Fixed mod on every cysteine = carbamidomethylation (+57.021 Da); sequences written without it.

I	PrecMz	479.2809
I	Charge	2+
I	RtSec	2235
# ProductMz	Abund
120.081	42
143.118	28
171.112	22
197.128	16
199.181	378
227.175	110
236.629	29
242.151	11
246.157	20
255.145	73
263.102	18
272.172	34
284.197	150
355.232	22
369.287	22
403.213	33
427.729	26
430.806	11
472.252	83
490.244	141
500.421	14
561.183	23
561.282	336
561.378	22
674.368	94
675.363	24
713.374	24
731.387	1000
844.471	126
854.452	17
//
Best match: LLGLASMPR (99%)
PTMs: none | Formula: C42H76N12O11S | Calculated mass: 956.5477 Da | Mass error: -0.5 ppm | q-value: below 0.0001 | From protein: Iron-sulfur cluster carrier protein (minD, A0A0D8FSW5) | Location: 161-169 | Measured neutral mass: 956.547 Da | Order not shown by the fragments: P8-R9
Assignments: [(272.172, "y2+"), (403.213, "y3+"), (490.244, "y4+"), (561.282, "y5+"), (674.368, "y6+"), (731.387, "y7+"), (844.471, "y8+"), (227.175, "b2+"), (284.197, "b3+"), (255.145, "y2-NH3+"), (713.374, "y7-H2O+"), (199.181, "a2+"), (143.118, "int. LG-CO"), (171.112, "int. LG"), (242.151, "int. GLA"), (355.232, "int. LGLA")]

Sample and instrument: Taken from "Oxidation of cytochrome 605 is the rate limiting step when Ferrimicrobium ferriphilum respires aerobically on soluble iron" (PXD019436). This sample is of Ferrimicrobium acidiphilum DSM 19497 origin. Experimental condition: strain: DSM 19497; material: cells. Cleaved with trypsin. Acquisition details: instrument Orbitrap Fusion, fragmentation HCD.